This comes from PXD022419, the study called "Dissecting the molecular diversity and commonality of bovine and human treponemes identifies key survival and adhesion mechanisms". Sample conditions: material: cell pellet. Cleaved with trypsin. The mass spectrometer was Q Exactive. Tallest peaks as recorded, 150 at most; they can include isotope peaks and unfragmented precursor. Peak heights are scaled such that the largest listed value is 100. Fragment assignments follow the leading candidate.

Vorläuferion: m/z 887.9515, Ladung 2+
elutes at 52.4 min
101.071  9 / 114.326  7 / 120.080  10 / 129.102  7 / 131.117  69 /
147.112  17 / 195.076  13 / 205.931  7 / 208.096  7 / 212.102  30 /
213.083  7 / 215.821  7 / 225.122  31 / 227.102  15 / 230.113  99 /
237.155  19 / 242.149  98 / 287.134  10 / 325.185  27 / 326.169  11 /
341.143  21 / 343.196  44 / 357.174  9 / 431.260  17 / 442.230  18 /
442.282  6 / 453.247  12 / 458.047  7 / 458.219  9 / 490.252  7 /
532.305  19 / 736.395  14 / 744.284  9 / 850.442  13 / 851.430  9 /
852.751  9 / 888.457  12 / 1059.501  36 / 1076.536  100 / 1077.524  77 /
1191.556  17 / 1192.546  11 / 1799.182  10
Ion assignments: y1 = 147.112, y4 = 431.260, y5 = 532.305, y7 = 736.395, y8 = 850.442, y9^2 = 490.252, y10 = 1076.536, y11 = 1191.556, b2 = 242.149, b3 = 343.196, y1-H2O = 129.102, y10-NH3 = 1059.501, b2-NH3 = 225.122, b3-H2O = 325.185, b3-NH3 = 326.169, b4-H2O = 453.247, int. QT-H2O = 212.102, int. PE = 227.102, int. QT = 230.113, int. TNA = 287.134, int. PEN = 341.143, int. QLD = 357.174, int. TQLD = 458.219, Q immonium = 101.071, F immonium = 120.080
Leading candidate: LQTQLDPENGFTNAVK
Assignment confidence: 50%
Close rivals: IQTQLDPENGFTNAVK - 50%
The I/L forms fit the peaks equally well.
Observed mass: 1773.888 Da